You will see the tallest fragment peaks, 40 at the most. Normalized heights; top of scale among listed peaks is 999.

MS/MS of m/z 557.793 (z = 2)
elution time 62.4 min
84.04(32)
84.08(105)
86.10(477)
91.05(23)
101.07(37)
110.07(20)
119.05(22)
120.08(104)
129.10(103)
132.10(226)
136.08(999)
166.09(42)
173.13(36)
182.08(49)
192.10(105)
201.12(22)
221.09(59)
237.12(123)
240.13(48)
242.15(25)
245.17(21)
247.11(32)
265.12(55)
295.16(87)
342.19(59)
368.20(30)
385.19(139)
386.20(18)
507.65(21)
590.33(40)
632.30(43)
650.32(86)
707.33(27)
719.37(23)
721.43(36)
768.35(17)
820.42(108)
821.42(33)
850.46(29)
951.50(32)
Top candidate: YTEKQIGYL
Reliability: 80%
Other possibilities: YTKQEVAYI [15%]
More than one sequence is compatible with the scan.
Precursor neutral mass: 1113.571 Da
Annotation (top candidate):
84.04(32) = imm. E-H2O
84.08(105) = imm. K-NH3
86.10(477) = imm. L/I
91.05(23) = ?
101.07(37) = imm. Q
110.07(20) = ?
119.05(22) = ?
120.08(104) = ?
129.10(103) = ?
132.10(226) = y1
136.08(999) = imm. Y
166.09(42) = ?
173.13(36) = ?
182.08(49) = ?
192.10(105) = ?
201.12(22) = ?
221.09(59) = internal GY
237.12(123) = a2
240.13(48) = ?
242.15(25) = internal QI
245.17(21) = ?
247.11(32) = b2-H2O
265.12(55) = b2
295.16(87) = y2
342.19(59) = ?
368.20(30) = ?
385.19(139) = ?
386.20(18) = internal EKQ
507.65(21) = ?
590.33(40) = ?
632.30(43) = b5-H2O
650.32(86) = b5
707.33(27) = ?
719.37(23) = ?
721.43(36) = y6
768.35(17) = ?
820.42(108) = b7
821.42(33) = ?
850.46(29) = y7
951.50(32) = y8

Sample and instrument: Origin (species): Homo sapiens. Sample details: extract: MHC class I immunoprecipitated peptides. The peptides were not produced by a protease digestion step. Spectrometer: orbitrap.